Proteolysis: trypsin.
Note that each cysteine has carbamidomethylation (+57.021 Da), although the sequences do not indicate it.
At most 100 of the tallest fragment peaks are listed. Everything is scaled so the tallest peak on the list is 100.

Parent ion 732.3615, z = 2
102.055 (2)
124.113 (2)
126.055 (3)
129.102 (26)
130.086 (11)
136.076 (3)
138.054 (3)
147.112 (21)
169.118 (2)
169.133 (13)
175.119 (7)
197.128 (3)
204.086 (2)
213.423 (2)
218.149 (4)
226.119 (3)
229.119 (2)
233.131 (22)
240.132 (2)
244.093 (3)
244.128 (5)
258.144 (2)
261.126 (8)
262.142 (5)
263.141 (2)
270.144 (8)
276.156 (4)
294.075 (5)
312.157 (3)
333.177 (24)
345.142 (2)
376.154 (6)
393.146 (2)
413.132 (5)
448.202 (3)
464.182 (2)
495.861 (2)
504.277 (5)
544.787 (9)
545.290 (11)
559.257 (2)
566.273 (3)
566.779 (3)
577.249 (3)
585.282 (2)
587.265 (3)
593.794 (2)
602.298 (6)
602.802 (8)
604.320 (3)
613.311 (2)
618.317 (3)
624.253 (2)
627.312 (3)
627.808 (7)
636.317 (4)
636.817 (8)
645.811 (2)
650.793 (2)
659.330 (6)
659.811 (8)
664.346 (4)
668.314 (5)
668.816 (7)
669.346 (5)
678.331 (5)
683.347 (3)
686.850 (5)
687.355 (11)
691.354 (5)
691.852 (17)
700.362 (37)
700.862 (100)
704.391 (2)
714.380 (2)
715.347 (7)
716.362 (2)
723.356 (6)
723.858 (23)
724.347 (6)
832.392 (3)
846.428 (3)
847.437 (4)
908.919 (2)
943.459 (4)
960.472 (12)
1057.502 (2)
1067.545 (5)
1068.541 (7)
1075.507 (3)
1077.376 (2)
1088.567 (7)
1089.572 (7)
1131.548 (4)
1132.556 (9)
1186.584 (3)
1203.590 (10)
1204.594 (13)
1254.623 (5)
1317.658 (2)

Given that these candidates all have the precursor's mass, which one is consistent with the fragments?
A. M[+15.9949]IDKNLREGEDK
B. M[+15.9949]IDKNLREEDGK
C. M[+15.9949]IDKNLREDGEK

M[+15.9949]IDKNLREDGEK, labeled C. Per candidate, the matched b and y ions number 12 for A, 11 for B and 15 for C.

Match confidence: near certain, 99%
Annotation: y1 (147.11); y2 (276.16); y3 (333.18); y4 (448.20); y5 (577.25); y7 (846.43); y8 (960.47); y9 (1088.57); y9++ (544.79); y10 (1203.59); y10++ (602.30); b2 (261.13); b3 (376.15); b9 (1131.55); b9++ (566.27); y1-H2O (129.10); y1-NH3 (130.09); y2-H2O (258.14); y6-H2O (715.35); y8-NH3 (943.46); y10-NH3 (1186.58); y10-NH3++ (593.79); b2-CH4SO (197.13); b3-CH4SO (312.16); b9-CH4SO (1067.55); b11-NH3++ (650.79); a2 (233.13); precursor-CH4SO++ (700.36); precursor-H2O++ (723.36); precursor-NH3++ (723.86); imm E (102.06); y9++ 13C (545.29); b9++ 13C (566.78); y10++ 13C (602.80); y7 13C (847.44); b9-CH4SO 13C (1068.54); y9 13C (1089.57); y10 13C (1204.59)